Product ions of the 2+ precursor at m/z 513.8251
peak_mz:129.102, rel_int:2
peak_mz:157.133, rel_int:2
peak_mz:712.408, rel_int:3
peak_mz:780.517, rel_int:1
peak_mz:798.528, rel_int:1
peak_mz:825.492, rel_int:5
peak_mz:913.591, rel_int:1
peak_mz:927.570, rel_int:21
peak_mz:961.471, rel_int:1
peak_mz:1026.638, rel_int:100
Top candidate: ALLGRLREV
Assignment confidence: 0.60
Alternative assignments: something unlisted (0.40)
Observed mass: 1025.636 Da
Peak labels: a2 157.133 | y6-NH3 712.408 | b7 780.517 | y7-NH3 825.492 | p 1026.638

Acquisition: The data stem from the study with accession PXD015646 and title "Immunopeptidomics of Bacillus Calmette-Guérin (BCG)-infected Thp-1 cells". The sample: organism: Homo sapiens infected with Mycobacterium bovis BCG; strain: THP-1; material: macrophage-like cells (PMA-differentiated); treatment: infection with BCG-GFP; extract: HLA class I-bound peptides (W6/32 immunoprecipitation); fraction: pooled even HPLC fractions. Which protease was used? None; the peptides were measured undigested. Spectra were acquired on Orbitrap Fusion Lumos.